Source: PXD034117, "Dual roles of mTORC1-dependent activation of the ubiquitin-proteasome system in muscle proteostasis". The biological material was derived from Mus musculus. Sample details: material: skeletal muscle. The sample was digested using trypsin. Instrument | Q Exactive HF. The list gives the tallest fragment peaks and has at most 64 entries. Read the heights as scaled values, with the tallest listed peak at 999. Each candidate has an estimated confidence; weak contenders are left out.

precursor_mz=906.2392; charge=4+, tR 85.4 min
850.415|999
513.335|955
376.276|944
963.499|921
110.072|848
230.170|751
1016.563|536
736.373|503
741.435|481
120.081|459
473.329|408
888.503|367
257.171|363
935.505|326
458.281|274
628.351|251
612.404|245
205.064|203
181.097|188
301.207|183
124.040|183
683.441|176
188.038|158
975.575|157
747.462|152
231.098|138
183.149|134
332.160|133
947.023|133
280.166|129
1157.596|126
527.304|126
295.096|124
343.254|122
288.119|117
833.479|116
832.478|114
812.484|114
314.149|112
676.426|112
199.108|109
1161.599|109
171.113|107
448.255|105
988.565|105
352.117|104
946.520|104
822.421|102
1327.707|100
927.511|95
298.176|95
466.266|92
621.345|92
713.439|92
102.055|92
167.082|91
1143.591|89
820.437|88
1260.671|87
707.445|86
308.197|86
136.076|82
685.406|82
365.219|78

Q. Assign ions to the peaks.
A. y1 (376.28) | y2 (513.34) | y2++ (257.17) | y3 (612.40) | y4 (683.44) | y5 (812.48) | y6 (927.51) | y8 (1157.60) | y10 (1327.71) | y16++ (946.52) | b1 (343.25) | b2 (458.28) | b3 (621.35) | b4 (736.37) | b5 (850.42) | b6 (963.50) | b8 (1161.60) | b9 (1260.67) | b8-H2O (1143.59) | a5 (822.42) | a6 (935.51) | internal IG (171.11) | internal PT-H2O (181.10) | internal PT (199.11) | internal TE (231.10) | internal PTV-H2O (280.17) | internal PTV (298.18) | internal PPI (308.20) | internal PPIG (365.22) | internal PPIGT (466.27) | Imm-E (102.06) | Imm-H (110.07) | Imm-F (120.08) | Imm-Y (136.08) | whole tag (230.17) | y16++ iso1 (947.02)

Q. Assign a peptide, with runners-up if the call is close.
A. {"(tmt)-LDYDNIPTVVFSHPPIGTVGLTEDEAVHK(tmt)": 0.99}

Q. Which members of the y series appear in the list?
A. y1, y2, y3, y4, y5, y6, y8, y10 and y16.

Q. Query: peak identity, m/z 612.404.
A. m/z 612.404, ion y3, the last 3 residues (VHK), charge 1+.